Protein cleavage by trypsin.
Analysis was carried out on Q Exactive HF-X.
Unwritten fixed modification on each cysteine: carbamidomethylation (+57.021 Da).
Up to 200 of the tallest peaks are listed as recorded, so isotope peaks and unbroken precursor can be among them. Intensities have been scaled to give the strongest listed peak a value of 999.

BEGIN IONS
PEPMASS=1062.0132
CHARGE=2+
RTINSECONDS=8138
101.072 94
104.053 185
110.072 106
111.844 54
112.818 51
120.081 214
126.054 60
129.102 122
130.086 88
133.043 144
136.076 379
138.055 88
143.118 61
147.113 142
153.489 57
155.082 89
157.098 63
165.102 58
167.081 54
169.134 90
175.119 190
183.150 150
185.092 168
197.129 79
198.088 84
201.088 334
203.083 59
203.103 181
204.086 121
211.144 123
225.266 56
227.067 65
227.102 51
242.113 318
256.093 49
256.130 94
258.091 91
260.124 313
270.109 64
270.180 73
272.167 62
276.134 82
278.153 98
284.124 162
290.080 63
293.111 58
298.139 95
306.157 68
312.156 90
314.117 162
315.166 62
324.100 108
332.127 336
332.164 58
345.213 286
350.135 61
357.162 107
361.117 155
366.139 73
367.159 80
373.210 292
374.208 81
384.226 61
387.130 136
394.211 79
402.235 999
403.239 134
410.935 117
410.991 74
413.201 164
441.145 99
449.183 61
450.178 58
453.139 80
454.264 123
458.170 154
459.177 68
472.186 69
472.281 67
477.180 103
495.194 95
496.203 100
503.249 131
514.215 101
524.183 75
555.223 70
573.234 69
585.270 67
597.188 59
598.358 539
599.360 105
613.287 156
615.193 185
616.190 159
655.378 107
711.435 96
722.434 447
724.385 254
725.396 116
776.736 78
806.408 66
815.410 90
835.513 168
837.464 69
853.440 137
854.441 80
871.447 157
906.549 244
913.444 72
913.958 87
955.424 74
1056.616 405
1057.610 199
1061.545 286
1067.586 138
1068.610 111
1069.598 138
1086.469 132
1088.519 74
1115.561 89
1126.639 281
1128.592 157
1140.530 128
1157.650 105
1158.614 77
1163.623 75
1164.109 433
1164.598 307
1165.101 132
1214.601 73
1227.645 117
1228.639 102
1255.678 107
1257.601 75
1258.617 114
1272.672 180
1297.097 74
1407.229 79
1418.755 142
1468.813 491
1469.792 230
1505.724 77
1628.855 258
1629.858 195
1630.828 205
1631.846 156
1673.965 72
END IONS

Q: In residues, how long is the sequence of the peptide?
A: Number of residues: 19.

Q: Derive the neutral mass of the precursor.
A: 2122.012 Da [(m/z − 1.00728) × 2].

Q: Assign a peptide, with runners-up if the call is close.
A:
  EAMYCPVDTPFTLPVPGTK (0.99)

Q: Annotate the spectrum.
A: [(104.053, "imm(M)"), (120.081, "imm(F)"), (129.102, "y1-H2O"), (130.086, "y1-NH3"), (133.043, "imm(C(cam))"), (136.076, "imm(Y)"), (147.113, "y1"), (201.088, "b2"), (256.130, "int PGT"), (312.156, "int PVD"), (314.117, "b3-H2O"), (332.127, "b3"), (357.162, "int CPV"), (384.226, "y4-H2O"), (402.235, "y4"), (403.239, "y4 13C"), (413.201, "int PVDT"), (472.186, "int CPVD"), (477.180, "b4-H2O"), (495.194, "b4"), (598.358, "y6"), (599.360, "y6 13C"), (711.435, "y7"), (806.408, "y15-NH3++"), (1056.616, "y10"), (1057.610, "y10 13C"), (1157.650, "y11"), (1255.678, "y12-NH3"), (1272.672, "y12"), (1468.813, "y14"), (1628.855, "y15"), (1629.858, "y15 13C")]

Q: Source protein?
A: Uncharacterized protein (DPMN_008946, A0A9D4MX61, Dreissena polymorpha), residues 293 to 311.

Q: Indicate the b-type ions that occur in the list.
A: b2, b3 and b4.

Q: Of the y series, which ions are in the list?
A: y1, y4, y6, y7, y10, y11, y12, y14 and y15.